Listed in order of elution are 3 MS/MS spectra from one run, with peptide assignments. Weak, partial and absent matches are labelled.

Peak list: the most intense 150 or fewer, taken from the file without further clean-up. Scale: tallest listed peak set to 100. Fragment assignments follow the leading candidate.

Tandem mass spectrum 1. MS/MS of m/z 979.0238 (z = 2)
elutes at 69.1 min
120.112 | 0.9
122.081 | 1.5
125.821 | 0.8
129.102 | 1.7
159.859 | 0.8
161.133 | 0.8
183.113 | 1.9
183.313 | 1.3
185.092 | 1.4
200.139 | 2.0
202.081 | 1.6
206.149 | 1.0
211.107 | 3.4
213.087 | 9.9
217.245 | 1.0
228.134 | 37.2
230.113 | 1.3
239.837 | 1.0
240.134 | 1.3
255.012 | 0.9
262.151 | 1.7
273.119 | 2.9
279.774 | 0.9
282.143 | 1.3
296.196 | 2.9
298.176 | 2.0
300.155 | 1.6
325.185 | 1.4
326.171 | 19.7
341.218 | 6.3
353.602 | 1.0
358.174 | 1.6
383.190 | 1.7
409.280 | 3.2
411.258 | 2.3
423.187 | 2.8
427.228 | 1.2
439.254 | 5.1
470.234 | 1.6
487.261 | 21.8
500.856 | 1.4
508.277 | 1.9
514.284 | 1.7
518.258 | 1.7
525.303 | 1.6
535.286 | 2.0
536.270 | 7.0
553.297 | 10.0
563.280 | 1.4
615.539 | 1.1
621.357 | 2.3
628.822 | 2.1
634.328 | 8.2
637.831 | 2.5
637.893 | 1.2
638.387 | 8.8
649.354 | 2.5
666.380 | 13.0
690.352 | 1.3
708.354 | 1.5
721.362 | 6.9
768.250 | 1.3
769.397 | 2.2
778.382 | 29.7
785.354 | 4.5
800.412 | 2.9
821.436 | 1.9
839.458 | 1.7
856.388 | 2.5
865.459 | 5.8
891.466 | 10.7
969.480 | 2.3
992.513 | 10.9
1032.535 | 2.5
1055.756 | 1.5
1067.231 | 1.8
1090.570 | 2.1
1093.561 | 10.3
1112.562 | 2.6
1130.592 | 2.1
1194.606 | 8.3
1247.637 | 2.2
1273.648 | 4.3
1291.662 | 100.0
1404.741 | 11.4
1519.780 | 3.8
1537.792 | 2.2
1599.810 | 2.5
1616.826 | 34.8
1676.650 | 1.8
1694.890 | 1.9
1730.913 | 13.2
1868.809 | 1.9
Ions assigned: 262.151 is y(2) | 487.261 is y(4) | 634.328 is y(5) | 721.362 is y(6) | 778.382 is y(7) | 891.466 is y(8) | 992.513 is y(9) | 1093.561 is y(10) | 1194.606 is y(11) | 1291.662 is y(12) | 1404.741 is y(13) | 1519.780 is y(14) | 1616.826 is y(15) | 865.459 is y(16)(2+) | 228.134 is b(2) | 341.218 is b(3) | 553.297 is b(5) | 666.380 is b(6) | 470.234 is y(4)-NH3 | 1273.648 is y(12)-H2O | 1599.810 is y(15)-NH3 | 211.107 is b(2)-NH3 | 535.286 is b(5)-H2O | 536.270 is b(5)-NH3 | 649.354 is b(6)-NH3 | 200.139 is a(2) | 525.303 is a(5) | 638.387 is a(6) | 185.092 is internal PD-CO | 213.087 is internal PD | 282.143 is internal PTT-H2O | 300.155 is internal PTT | 325.185 is internal NLP | 326.171 is internal LPD | 439.254 is internal LPDL | 514.284 is internal PTTTI
ID: LNLPDLPTTTIGSFPQSR
Match probability: 0.99
Alternative assignments: nothing close
Molecular formula: C87H141N23O28
Protein's organism: Staphylococcus aureus
Stretches of unproven order: L1-N2, P15-Q16, S17-R18

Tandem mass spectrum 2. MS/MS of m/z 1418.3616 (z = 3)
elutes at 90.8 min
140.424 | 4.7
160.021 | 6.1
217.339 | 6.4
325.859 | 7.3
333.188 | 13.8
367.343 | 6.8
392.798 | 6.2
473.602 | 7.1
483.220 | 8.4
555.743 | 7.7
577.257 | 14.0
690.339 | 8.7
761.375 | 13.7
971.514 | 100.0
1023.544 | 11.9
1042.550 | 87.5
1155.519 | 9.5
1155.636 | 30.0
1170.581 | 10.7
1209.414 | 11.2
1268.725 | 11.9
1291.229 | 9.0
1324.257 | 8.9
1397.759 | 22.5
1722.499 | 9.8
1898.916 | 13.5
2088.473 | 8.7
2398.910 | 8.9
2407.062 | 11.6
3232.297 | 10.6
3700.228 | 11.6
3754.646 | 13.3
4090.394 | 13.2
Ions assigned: 333.188 is y(3) | 577.257 is y(5) | 690.339 is y(6) | 761.375 is y(7) | 971.514 is y(9) | 1042.550 is y(10) | 1155.636 is y(11) | 1268.725 is y(12) | 1397.759 is y(13) | 1170.581 is y(22)(2+) | 1023.544 is b(10) | 483.220 is internal PGDNV
ID: TTDVTGVVHLPEGTEM(ox)VMPGDNVEMTVELIAPIAIEDGTR
Match probability: 0.40
Alternative assignments: TTDVTGVVHLPEGTEMVM(ox)PGDNVEMTVELIAPIAIEDGTR, probability 0.40; TTDVTGVVHLPEGTEMVMPGDNVEM(ox)TVELIAPIAIEDGTR, probability 0.05
Protein's organism: Staphylococcus aureus

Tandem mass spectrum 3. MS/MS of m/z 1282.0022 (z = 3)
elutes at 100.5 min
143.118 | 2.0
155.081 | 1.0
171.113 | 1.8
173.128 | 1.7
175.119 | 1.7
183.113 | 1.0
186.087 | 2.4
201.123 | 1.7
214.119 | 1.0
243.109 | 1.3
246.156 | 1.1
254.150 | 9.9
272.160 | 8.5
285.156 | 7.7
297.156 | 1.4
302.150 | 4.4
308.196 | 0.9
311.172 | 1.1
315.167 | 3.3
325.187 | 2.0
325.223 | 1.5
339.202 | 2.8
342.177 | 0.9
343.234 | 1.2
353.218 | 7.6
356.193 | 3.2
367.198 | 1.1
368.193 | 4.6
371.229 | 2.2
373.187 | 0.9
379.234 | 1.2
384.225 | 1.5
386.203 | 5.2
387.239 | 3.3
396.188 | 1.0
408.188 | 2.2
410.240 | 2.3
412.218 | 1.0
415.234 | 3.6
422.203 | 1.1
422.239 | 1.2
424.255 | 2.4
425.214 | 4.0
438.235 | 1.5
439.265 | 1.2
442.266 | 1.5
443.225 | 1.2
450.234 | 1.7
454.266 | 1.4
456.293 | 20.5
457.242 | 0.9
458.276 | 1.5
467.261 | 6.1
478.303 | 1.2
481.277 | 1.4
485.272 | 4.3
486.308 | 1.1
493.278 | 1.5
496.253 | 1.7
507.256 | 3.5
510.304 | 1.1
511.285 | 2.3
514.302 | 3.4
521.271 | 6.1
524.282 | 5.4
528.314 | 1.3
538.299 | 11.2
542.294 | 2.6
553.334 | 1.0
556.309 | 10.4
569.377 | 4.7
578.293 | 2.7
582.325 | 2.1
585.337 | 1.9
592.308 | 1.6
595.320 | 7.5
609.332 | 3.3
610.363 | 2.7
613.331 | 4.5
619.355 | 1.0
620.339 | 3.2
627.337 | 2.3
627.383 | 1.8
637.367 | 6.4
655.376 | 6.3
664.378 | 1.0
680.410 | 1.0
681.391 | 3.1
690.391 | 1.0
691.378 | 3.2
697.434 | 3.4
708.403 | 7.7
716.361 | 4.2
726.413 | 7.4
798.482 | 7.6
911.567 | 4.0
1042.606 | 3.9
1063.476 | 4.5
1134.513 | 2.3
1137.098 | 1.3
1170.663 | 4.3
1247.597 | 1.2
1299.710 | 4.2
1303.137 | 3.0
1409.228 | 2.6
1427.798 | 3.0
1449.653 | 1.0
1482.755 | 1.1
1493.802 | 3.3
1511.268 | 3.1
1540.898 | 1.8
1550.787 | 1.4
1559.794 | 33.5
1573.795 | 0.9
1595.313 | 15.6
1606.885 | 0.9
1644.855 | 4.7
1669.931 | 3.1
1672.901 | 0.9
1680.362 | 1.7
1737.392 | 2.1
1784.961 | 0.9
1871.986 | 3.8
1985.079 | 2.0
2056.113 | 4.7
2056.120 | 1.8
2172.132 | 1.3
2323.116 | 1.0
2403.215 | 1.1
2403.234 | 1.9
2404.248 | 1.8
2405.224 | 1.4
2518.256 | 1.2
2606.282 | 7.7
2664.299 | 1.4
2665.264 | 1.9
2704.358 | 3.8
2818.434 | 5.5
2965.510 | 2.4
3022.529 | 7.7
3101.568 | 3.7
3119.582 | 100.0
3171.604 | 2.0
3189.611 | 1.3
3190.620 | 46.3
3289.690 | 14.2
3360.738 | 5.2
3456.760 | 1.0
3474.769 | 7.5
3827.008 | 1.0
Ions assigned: 175.119 is y(1) | 246.156 is y(2) | 456.293 is y(4) | 569.377 is y(5) | 697.434 is y(6) | 798.482 is y(7) | 911.567 is y(8) | 1042.606 is y(9) | 1170.663 is y(10) | 1299.710 is y(11) | 1427.798 is y(12) | 1540.898 is y(13) | 1669.931 is y(14) | 1784.961 is y(15) | 1871.986 is y(16) | 1985.079 is y(17) | 2056.113 is y(18) | 2403.234 is y(21) | 2518.256 is y(22) | 1303.137 is y(23)(2+) | 2704.358 is y(24) | 1409.228 is y(25)(2+) | 1482.755 is y(26)(2+) | 1511.268 is y(27)(2+) | 1559.794 is y(28)(2+) | 3189.611 is y(29) | 1595.313 is y(29)(2+) | 1644.855 is y(30)(2+) | 1680.362 is y(31)(2+) | 1737.392 is y(32)(2+) | 171.113 is b(2) | 272.160 is b(3) | 371.229 is b(4) | 485.272 is b(5) | 556.309 is b(6) | 655.376 is b(7) | 726.413 is b(8) | 439.265 is y(4)-NH3 | 680.410 is y(6)-NH3 | 3101.568 is y(28)-NH3 | 1550.787 is y(28)-H2O(2+) | 3171.604 is y(29)-H2O | 3456.760 is y(32)-NH3 | 254.150 is b(3)-H2O | 353.218 is b(4)-H2O | 467.261 is b(5)-H2O | 538.299 is b(6)-H2O | 637.367 is b(7)-H2O | 708.403 is b(8)-H2O | 143.118 is a(2) | 343.234 is a(4) | 528.314 is a(6) | 627.383 is a(7) | 155.081 is internal PG | 173.128 is internal TV-CO | 183.113 is internal TV-H2O | 186.087 is internal NA | 201.123 is internal TV | 214.119 is internal VN | 285.156 is internal VNA | 297.156 is internal TVN-H2O | 302.150 is internal PGF | 315.167 is internal TVN | 325.187 is internal VAPG | 339.202 is internal QIP | 356.193 is internal NAVA | 368.193 is internal KEQ-H2O | 373.187 is internal QML | 384.225 is internal VNAV | 386.203 is internal KEQ | 415.234 is internal PGFI | 514.302 is internal PGFIV | 2404.248 is y(21) M+1
ID: GITVNAVAPGFIVSDMTDALSDELKEQMLTQIPLAR
Match probability: 0.99
Alternative assignments: nothing close
Molecular formula: C168H279N43O55S2
Protein's organism: Staphylococcus aureus
Stretches of unproven order: G1-I2, M16-D18, P33-L34

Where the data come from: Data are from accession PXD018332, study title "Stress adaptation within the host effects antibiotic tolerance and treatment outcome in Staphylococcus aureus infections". The biological material was derived from Staphylococcus aureus. Sample conditions: extract: insoluble protein fraction, trypsin digest. Cleaved with trypsin. The spectra were recorded on Q Exactive.